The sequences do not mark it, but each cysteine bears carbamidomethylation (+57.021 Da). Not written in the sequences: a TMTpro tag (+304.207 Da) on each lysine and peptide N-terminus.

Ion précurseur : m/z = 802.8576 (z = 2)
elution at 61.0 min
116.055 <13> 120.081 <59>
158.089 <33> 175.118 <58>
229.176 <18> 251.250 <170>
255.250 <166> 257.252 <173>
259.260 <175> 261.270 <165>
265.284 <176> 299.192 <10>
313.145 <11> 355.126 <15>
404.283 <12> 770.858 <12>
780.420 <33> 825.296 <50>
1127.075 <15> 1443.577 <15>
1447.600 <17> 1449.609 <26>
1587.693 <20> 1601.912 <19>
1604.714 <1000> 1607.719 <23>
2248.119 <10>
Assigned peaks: [(175.118, "y1 +R"), (825.296, "y6"), (404.283, "b1 +V"), (780.420, "b4 +FND"), (1604.714, "precursor"), (120.081, "imm. F")]
Suggested sequence: VFNDQCCSDR [0.90]
Modified residues: only the fixed ones
Molecular formula: C58[13C]7H102N18[15N]2O23S2
Monoisotopic mass: 1603.7044 Da
Mass error: -2.3 ppm
Matched intensity: 49%
Protein: ubiquitinyl hydrolase 1 (Otub2, A0A8C2LZS5)
Residues: 213-222
Species: Cricetulus griseus
Precursor neutral mass: 1603.701 Da

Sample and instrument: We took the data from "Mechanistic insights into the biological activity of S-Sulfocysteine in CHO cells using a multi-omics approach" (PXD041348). Sample organism: Cricetulus griseus. Conditions of this sample: run type: fraction series; strain: CHO-K1 GS; material: cells; extract: tryptic peptides, high pH reversed-phase fraction; fraction: fraction 2. The protease here was trypsin. The instrument was timsTOF Pro.